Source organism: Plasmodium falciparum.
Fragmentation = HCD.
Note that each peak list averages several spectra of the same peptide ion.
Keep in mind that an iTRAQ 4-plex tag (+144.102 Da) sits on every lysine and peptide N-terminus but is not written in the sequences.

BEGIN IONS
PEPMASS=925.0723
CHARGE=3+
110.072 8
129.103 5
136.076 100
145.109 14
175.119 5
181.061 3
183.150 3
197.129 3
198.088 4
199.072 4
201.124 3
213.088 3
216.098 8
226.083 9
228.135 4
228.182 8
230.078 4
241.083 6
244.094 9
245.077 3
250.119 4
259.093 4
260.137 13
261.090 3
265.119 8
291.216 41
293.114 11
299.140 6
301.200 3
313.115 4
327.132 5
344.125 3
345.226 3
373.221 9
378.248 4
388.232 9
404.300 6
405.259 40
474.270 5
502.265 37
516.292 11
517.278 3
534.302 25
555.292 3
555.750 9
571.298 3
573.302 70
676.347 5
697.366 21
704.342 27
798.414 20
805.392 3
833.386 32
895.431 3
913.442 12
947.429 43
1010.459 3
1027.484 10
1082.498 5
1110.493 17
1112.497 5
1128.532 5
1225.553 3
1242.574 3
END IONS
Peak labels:
y1 +K: 291.216
y2 +N: 405.259
y3 +E: 534.302
y4 +Y: 697.366
y5 +T: 798.414
y6 +D: 913.442
y7 +N: 1027.484
y8 +T: 1128.532
y9 +N: 1242.574
b1 +D: 260.137
b2 +L: 373.221
b3 +E: 502.265
b4 +A: 573.302
b5 +M: 704.342
b6 +E: 833.386
b7 +N: 947.429
b8 +Y: 1110.493
y2-NH3: 388.232
y3-H2O: 516.292
y3-NH3: 517.278
y6-H2O: 895.431
y7-NH3: 1010.459
y9-NH3: 1225.553
b4-H2O: 555.292
a2: 345.226
a3: 474.270
a5: 676.347
a6: 805.392
a8: 1082.498
NT-H2O internal: 198.088
NT internal: 216.098
EN-H2O internal: 226.083
ND internal: 230.078
EE-H2O internal: 241.083
EN internal: 244.094
EE internal: 259.093
ME internal: 261.090
TY internal: 265.119
YE internal: 293.114
YY-CO internal: 299.140
YY internal: 327.132
Y immonium: 136.076
cleaved tag: 145.109
Likeliest peptide: DLEAMENYYEENTNDTYENK - 99%
Mods: only the fixed ones
Elemental formula: C112[13C]6H173N27[15N]2O46S
Calculated mass: 2772.1952 Da
Share of listed intensity explained: 88%
Protein: Multidrug resistance protein 1 (PF3D7_0523000, Q7K6A5)
Protein positions: 484-503
Organism: Plasmodium falciparum
Order taken from the database: Y9-E11